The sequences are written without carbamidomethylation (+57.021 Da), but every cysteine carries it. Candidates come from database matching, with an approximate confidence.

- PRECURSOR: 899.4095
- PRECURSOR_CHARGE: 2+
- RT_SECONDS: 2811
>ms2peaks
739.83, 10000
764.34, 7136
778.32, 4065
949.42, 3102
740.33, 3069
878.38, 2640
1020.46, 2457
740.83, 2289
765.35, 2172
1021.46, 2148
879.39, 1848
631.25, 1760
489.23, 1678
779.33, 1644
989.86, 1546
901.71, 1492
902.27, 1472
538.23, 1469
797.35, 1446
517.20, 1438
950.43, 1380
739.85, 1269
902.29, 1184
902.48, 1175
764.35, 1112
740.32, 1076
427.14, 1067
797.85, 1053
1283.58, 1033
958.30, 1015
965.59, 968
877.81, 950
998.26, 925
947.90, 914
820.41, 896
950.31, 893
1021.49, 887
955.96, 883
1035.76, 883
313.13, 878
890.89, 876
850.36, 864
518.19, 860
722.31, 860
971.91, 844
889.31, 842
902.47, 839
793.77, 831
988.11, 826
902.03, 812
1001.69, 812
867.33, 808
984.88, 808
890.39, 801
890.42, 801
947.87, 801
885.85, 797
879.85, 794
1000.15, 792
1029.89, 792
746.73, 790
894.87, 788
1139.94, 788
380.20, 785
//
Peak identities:
538.23: y4
764.34: y6
878.38: y7
949.42: y8
1020.46: y9
739.83: y13^2
797.35: y14^2
631.25: b6
778.32: b7
902.29: b9-18
779.33: b7 iso1
879.39: y7 iso1
950.31: y8 iso1
Top hit: GFDPVDFAANPESFER (confidence 99%)
Modified residues: none
Calculated monoisotopic mass: 1796.8006 Da
Bonds covered: 8 of 15
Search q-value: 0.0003
Precursor neutral mass: 1796.804 Da
Stretches of unproven order: G1-F2, P4-D6, P11-E12, S13-R16

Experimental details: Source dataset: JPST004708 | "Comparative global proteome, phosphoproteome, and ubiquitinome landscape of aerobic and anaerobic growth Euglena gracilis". The sample material stems from Euglena gracilis. Sample details: strain: NIES-48; material: cells; treatment: aerobic; medium: nitrogen-free modified Cramer-Myers medium pH 3.5; extract: K-epsilon-GG ubiquitin remnant peptide enrichment; method: timsTOF HT, 60 min gradient, DDA. The digest was prepared with trypsin. Expect fragment mass errors of up to 0.5 m/z.